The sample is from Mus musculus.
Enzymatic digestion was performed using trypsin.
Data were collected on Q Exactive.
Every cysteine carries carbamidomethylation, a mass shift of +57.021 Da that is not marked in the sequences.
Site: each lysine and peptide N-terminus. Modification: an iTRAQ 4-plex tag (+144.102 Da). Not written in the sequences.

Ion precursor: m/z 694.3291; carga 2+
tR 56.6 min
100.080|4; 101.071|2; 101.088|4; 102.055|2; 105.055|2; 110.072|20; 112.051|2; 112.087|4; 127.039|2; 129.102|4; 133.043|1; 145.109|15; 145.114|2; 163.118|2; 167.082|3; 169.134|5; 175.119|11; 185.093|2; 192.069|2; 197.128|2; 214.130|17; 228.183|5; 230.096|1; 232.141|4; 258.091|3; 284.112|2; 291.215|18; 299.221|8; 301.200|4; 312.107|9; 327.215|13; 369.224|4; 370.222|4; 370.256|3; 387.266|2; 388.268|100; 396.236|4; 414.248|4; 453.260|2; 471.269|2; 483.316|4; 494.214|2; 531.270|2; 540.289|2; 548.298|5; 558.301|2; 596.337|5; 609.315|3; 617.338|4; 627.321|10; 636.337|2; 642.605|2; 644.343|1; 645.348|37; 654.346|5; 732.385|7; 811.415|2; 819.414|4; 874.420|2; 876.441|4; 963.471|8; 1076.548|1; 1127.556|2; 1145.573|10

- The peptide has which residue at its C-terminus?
  Lysine (K).

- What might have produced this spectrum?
  S(+79.97)LSGSSPCPK - almost certain

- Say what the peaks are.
  133.043 (Imm-C(cam)) | 145.109 (whole tag) | 167.082 (internal-SP-H2O) | 185.093 (internal-SP) | 230.096 (internal-PC-CO) | 258.091 (internal-PC) | 284.112 (a(1)) | 291.215 (y(1)) | 312.107 (b(1)) | 327.215 (b(2)-H3PO4) | 370.256 (y(2)-H2O) | 388.268 (y(2)) | 414.248 (b(3)-H3PO4) | 471.269 (b(4)-H3PO4) | 494.214 (b(3)-H2O) | 531.270 (y(3)-NH3) | 548.298 (y(3)) | 558.301 (b(5)-H3PO4) | 645.348 (y(4)) | 732.385 (y(5)) | 819.414 (y(6)) | 876.441 (y(7)) | 963.471 (y(8)) | 1076.548 (y(9))

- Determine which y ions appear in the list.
  y1, y2, y3, y4, y5, y6, y7, y8 and y9.

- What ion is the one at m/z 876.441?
  m/z: 876.441 | Ion: y(7) | Description: the last 7 residues (GSSPCPK), charge 1+

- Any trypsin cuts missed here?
  None were missed.